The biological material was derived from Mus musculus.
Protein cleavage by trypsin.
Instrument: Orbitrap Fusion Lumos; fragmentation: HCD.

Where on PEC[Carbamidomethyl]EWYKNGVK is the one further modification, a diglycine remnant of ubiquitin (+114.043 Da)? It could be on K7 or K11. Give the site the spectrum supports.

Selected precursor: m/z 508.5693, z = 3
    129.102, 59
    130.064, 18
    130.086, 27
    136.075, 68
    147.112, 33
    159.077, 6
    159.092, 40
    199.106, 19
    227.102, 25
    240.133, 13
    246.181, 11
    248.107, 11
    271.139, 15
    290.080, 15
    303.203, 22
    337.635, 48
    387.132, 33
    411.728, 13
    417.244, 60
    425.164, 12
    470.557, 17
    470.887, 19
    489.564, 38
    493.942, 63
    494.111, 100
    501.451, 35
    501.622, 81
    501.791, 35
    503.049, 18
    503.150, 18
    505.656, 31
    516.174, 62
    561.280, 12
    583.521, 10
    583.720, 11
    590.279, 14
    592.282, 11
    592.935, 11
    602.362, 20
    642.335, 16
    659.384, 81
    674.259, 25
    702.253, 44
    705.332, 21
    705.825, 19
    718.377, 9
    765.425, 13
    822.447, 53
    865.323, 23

The answer is K7, corresponding to PEC[Carbamidomethyl]EWYK[GG]NGVK. What is seen for y1 at 147.112, y2 at 246.181 and y3 at 303.203 fits K7 and does not fit K11.

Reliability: secure
Peak identities: 147.112 is y1; 246.181 is y2; 303.203 is y3; 417.244 is y4; 659.384 is y5; 822.447 is y6; 411.728 is y6^2; 227.102 is b2; 387.132 is b3; 516.174 is b4; 702.253 is b5; 865.323 is b6; 129.102 is y1-H2O; 130.086 is y1-NH3; 199.106 is a2; 674.259 is a5; 271.139 is internal NGV; 290.080 is internal EC[Carbamidomethyl]; 136.075 is imm(Y); 159.092 is imm(W)